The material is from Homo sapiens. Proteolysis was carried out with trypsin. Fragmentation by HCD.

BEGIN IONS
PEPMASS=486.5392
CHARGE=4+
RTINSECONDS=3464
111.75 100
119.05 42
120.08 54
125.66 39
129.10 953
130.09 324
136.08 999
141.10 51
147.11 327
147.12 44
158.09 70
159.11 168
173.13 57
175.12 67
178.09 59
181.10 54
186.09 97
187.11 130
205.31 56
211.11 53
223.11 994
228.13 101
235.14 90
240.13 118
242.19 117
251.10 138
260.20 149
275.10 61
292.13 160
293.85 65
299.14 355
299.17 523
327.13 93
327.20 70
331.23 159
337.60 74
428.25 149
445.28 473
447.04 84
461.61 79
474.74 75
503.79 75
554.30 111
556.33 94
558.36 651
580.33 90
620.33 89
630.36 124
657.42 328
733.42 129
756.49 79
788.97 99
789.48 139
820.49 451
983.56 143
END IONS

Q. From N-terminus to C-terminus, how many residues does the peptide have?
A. Its length is 16 residues.

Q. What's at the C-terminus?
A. K = lysine.

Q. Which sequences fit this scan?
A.
1. VSYQKLLKYYVLNALK: 0.99

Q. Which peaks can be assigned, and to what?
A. 147.11 -> y1 +K, 260.20 -> y2 +L, 331.23 -> y3 +A, 445.28 -> y4 +N, 558.36 -> y5 +L, 657.42 -> y6 +V, 820.49 -> y7 +Y, 983.56 -> y8 +Y, 556.33 -> y9 2+ +K, 187.11 -> b2 +VS, 129.10 -> y1-H2O, 130.09 -> y1-NH3, 242.19 -> y2-H2O, 428.25 -> y4-NH3, 159.11 -> a2, 158.09 -> int(NA-CO), 186.09 -> int(NA), 223.11 -> int(SY-CO), 228.13 -> int(LN), 251.10 -> int(SY), 292.13 -> int(YQ), 299.14 -> int(YY-CO), 299.17 -> int(LNA), 327.13 -> int(YY), 327.20 -> int(VLN), 554.30 -> int(KYYV), 136.08 -> Y immonium

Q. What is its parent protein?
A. Pre-mRNA-processing-splicing factor 8 (PRPF8, Q6P2Q9), residues 445 to 460.

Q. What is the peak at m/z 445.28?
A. The annotation at m/z 445.28 is y4, which stands for the last 4 residues (NALK), charge 1+.